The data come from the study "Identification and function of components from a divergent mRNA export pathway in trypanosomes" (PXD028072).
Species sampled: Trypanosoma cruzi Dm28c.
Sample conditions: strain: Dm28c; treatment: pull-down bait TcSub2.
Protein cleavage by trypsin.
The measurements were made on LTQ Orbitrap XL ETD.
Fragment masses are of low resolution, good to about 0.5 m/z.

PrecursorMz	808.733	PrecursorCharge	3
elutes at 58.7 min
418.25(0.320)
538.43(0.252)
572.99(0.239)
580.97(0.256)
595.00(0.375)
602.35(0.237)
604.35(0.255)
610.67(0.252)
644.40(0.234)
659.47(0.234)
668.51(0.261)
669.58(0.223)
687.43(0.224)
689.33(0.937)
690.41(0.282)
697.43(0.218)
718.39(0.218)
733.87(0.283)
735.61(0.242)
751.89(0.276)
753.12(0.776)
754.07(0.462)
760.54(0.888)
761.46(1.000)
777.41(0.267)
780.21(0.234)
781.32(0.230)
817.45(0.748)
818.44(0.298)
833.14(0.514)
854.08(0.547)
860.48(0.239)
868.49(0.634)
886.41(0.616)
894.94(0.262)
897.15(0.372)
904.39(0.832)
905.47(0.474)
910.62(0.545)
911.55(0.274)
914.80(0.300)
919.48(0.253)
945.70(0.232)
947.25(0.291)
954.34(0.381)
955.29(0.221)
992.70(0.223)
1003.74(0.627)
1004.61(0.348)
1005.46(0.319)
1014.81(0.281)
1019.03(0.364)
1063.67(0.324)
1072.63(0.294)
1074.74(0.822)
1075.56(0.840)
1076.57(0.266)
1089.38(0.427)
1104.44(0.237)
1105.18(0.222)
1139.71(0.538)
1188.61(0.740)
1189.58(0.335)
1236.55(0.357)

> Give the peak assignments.
ion	m/z
y6	689.33
y8	817.45
y9	904.39
y11	1089.38
y12	1236.55
y19^2+	1063.67
b5	602.35
b9	1075.56
b9^2+	538.43
b10	1188.61
b10^2+	595.00
b11^2+	668.51
b15^2+	833.14
b16^2+	868.49
b17^2+	897.15
b18^2+	954.34
b21^2+	1139.71
b11-H2O^2+	659.47
b13-H2O^2+	751.89
y6 iso1	690.41
y8 iso1	818.44
y9 iso1	905.47
b9 iso1	1076.57
b10 iso1	1189.58

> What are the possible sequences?
GQIFRPDNFIFGQSGAGNNWAK
Conf.: secure
Alternative assignments: nothing close

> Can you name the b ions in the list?
b5, b9, b10, b11, b15, b16, b17, b18 and b21.

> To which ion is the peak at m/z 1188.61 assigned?
m/z 1188.61 is b10: the first 10 residues (GQIFRPDNFI), charge 1+.